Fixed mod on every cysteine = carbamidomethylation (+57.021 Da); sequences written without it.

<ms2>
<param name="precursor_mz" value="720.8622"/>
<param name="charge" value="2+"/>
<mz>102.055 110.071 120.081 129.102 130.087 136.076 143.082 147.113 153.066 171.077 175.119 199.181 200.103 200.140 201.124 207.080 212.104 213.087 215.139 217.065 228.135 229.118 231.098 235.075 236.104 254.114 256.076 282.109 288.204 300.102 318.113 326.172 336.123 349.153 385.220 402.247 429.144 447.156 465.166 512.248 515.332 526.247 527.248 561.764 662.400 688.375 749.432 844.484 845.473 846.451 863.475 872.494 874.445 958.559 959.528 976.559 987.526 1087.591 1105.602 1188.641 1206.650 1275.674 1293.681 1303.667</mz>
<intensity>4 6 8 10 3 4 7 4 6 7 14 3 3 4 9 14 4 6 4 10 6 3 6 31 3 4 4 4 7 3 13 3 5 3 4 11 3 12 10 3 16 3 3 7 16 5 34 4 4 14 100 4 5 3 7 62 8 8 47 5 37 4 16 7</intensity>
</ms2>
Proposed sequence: M[Oxidation]STEINSFLNLR
Posterior probability: 0.99
Modifications: oxidation on M1; Chemical formula: C61H101N17O21S; Theoretical neutral mass: 1439.7079 Da; Precursor error: +1.4 ppm; Intensity explained: 79%; Cleavages seen: 11 of 11; Precursor neutral mass: 1439.710 Da; Stretches of unproven order: none
Matched peaks:
102.055: imm(E)
120.081: imm(F)
171.077: b2-CH4SO
175.119: y1
200.140: IN-CO internal
207.080: a2
213.087: TE-H2O internal
217.065: b2-H2O
228.135: IN internal
231.098: TE internal
235.075: b2
288.204: y2
318.113: b3-H2O
336.123: b3
349.153: NSF internal
385.220: y3-NH3
402.247: y3
447.156: b4-H2O
465.166: b4
515.332: y4
662.400: y5
749.432: y6
846.451: y7-NH3
863.475: y7
959.528: y8-NH3
976.559: y8
1087.591: y9-H2O
1105.602: y9
1188.641: y10-H2O
1206.650: y10
1275.674: y11-H2O
1293.681: y11

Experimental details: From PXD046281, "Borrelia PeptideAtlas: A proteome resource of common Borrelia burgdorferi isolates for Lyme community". Biological source: Borreliella burgdorferi. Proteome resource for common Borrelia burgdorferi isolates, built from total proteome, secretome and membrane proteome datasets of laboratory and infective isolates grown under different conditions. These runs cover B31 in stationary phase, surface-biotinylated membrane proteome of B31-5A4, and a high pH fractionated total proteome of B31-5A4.